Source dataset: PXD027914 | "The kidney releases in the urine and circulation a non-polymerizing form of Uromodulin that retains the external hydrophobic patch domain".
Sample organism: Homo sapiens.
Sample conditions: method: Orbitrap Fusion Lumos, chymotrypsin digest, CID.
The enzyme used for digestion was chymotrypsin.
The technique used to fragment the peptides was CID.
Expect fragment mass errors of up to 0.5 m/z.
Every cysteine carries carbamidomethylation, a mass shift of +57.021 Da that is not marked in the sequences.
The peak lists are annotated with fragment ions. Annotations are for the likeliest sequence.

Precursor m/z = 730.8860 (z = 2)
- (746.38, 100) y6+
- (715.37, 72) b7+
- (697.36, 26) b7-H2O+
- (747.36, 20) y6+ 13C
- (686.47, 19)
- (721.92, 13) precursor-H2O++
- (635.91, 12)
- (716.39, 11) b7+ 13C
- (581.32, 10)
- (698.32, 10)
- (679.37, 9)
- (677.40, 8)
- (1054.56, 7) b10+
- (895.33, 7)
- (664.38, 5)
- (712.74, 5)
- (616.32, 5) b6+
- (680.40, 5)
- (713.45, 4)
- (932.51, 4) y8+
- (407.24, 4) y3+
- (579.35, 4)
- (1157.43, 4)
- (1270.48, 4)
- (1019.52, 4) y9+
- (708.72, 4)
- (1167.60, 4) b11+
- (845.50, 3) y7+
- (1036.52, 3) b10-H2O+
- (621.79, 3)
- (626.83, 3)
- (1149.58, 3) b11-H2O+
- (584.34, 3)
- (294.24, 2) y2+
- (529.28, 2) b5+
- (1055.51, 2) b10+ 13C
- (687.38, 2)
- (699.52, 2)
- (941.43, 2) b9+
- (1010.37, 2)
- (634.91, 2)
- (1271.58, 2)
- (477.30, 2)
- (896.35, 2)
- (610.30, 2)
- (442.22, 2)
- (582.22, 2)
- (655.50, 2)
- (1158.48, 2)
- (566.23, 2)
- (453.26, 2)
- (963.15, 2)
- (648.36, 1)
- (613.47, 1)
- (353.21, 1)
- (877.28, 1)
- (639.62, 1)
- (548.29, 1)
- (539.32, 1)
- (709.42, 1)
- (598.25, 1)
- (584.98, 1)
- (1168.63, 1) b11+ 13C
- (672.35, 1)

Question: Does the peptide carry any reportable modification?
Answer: Negative.

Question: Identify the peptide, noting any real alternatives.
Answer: EQLASSVPEILQF (high)

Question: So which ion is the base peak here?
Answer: m/z 746.38, ion y6+, the last 6 residues (PEILQF), charge 1+.

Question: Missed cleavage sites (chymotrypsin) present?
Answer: The enzyme failed to cut after L3 and L11, giving a count of 2.

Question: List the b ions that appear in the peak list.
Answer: b5, b6, b7, b9, b10 and b11.